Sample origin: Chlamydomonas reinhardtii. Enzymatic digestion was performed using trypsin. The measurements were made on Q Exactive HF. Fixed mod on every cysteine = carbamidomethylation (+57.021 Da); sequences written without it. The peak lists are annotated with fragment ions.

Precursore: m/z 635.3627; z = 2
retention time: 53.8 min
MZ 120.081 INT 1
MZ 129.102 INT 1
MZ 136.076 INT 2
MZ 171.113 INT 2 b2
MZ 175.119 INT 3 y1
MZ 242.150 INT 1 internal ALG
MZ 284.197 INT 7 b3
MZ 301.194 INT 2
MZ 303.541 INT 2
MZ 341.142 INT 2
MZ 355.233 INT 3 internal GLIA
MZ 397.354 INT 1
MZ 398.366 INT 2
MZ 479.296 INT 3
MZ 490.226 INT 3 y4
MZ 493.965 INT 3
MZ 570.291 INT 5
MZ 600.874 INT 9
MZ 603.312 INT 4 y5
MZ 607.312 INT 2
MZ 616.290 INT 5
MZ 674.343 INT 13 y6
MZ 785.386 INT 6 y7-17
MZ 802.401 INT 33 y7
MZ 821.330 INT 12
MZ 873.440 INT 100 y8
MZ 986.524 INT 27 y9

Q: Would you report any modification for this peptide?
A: None to report.

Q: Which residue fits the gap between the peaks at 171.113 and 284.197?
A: gap=113.084; residue=leucine or isoleucine (L/I); residue mass=113.084

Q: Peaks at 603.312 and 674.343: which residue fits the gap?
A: The spacing comes out at 71.031. That corresponds to alanine (A), residue mass 71.037.

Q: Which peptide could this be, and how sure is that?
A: LGLIAQALGEER
Confidence in the match: firm
Not ruled out: none in contention